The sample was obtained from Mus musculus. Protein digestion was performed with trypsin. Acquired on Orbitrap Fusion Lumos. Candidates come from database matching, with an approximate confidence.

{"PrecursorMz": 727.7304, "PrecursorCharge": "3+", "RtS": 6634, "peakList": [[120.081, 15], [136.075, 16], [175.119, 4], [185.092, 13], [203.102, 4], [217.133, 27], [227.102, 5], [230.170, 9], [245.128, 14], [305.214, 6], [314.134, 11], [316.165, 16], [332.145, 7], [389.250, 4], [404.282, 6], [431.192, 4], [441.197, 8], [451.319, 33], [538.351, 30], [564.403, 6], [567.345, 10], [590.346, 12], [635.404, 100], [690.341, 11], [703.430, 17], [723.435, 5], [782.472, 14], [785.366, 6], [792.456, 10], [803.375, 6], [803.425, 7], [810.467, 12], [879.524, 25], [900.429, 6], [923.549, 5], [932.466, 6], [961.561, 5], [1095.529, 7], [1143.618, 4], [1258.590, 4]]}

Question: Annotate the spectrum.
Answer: y3 635.404; y1 451.319; y2 538.351; internal-PF-CO 217.133; y5 879.524; internal-PFA 316.165; F immonium 120.081; y4 782.472; internal-PF 245.128; b2-H2O 185.092; b3-H2O 314.134; b3 332.145; b9 900.429; b8-H2O 785.366; b8 803.375; intact tag 305.214; internal-ADPF 431.192; b2 203.102

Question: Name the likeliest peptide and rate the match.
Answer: TTELATADPFALAPFPSK[TMTpro]
Match confidence: very high, 99%

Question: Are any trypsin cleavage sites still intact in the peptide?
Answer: Zero.

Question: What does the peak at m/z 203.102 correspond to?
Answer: You are looking at b2 at m/z 203.102, which corresponds to the first 2 residues (TT), charge 1+.